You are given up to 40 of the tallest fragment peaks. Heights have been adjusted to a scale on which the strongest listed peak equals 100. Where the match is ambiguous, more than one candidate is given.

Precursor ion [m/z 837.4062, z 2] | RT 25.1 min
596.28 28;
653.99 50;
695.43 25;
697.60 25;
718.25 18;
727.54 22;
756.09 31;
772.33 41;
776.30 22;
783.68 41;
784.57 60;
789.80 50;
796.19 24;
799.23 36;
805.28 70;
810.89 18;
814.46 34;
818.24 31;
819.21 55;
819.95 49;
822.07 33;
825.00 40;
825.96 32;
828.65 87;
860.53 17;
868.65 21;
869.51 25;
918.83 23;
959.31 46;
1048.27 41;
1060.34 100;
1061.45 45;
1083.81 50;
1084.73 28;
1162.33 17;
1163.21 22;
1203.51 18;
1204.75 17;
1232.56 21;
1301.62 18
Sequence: VIAASTATYTVC[+57.0215]DSSK [good]
Formula: C70H116N18O27S
Backbone bonds with an ion: 5 of 15
Measured neutral mass: 1672.798 Da
Assignments:
1060.34 → y9
828.65 → prec-H2O++
959.31 → y8
1061.45 → y9 iso1
596.28 → y5 or b7-H2O
695.43 → y6
796.19 → y7
1232.56 → y11
1301.62 → y12-H2O
860.53 → b9-H2O

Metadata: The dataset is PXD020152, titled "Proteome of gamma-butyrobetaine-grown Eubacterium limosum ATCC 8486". Sample source (organism): Eubacterium limosum. Sample conditions: strain: ATCC 8486; genome: CP019962.1; material: cells; treatment: gamma-butyrobetaine as growth substrate; dose: 50 mM; medium: defined anaerobic low salt medium. The digest was prepared with trypsin. The experiment used Orbitrap Fusion as its mass spectrometer. Fragments were measured at unit resolution, so match them within 0.5 m/z.